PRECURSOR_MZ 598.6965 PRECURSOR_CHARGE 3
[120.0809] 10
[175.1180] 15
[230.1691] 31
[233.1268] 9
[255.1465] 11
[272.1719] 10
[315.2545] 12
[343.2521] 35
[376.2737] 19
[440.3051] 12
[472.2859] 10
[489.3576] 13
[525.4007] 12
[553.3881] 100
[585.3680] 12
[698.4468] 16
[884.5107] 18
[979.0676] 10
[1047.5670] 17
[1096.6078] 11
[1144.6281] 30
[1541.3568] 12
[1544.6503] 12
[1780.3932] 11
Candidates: {"[TMT6plex]-IPIPPYGELLTVPR": "near certain, 99%"}
Mods: a TMT 6/10/11-plex tag on the N-terminus
Formula: C83[13C]4H141N18[15N]O21
Calculated mass: 1793.0654 Da
Precursor mass error: +1.3 ppm
Bond coverage: 11 of 13
Protein match: SH2 domain containing 2A (SH2D2A, A0A8V1A3U3)
Residues whose order the peaks leave open: G7-E8, T11-V12
Peaks accounted for: 175.1180 y1, 230.1691 cleaved tag, 255.1465 y2-NH3, 272.1719 y2, 315.2545 a1, 343.2521 b1, 440.3051 b2, 472.2859 y4, 525.4007 a3, 553.3881 b3, 585.3680 y5, 698.4468 y6, 884.5107 y8, 1047.5670 y9, 1096.6078 b8, 1144.6281 y10

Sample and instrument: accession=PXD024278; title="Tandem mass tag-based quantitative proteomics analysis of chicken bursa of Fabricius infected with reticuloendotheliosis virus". Material from Gallus gallus was analysed. Sample details: strain: specific-pathogen-free chicken; material: bursa of Fabricius; fraction: 5. Proteins were subjected to digestion with trypsin. Acquisition details: instrument Q Exactive Plus, fragmentation HCD.